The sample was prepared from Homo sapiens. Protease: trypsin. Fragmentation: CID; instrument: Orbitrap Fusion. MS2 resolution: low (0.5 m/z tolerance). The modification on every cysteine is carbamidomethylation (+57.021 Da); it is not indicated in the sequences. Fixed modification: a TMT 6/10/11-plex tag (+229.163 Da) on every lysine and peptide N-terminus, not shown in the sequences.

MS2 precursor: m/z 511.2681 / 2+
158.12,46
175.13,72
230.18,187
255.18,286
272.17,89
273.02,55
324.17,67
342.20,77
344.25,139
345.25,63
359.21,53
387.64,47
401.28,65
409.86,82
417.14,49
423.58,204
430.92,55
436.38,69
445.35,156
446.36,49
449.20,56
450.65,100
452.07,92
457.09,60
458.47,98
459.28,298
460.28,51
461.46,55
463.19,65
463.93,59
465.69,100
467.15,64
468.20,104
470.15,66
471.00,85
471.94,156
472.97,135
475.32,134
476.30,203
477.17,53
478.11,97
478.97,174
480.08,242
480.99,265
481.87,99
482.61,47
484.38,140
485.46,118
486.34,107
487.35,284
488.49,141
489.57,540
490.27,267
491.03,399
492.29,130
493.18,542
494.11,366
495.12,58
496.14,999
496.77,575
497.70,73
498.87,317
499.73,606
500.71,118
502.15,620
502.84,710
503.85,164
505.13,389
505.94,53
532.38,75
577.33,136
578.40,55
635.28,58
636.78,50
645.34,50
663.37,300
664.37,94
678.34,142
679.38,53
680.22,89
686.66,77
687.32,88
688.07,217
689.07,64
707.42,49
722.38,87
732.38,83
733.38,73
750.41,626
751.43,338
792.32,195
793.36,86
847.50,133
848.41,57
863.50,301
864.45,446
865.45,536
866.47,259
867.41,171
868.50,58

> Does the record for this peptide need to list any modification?
No, there is none to report.

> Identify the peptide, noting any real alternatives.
{"NTSMSPR": 0.98}

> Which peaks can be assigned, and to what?
750.41 is b5; 502.15 is precursor-H2O(2+); 751.43 is b5 isotope; 663.37 is b4; 255.18 is y2-NH3; 490.27 is y4; 445.35 is b2; 678.34 is y6; 344.25 is b1; 577.33 is y5; 847.50 is b6; 664.37 is b4 isotope; 272.17 is y2; 732.38 is b5-H2O; 342.20 is y3-NH3; 532.38 is b3; 175.13 is y1; 848.41 is b6 isotope; 578.40 is y5 isotope; 679.38 is y6 isotope; 359.21 is y3; 645.34 is b4-H2O; 446.36 is b2 isotope; 158.12 is y1-NH3

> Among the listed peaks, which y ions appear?
y1, y2, y3, y4, y5 and y6.

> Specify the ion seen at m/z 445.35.
m/z 445.35 is due to b2, that is, the first 2 residues (NT), charge 1+.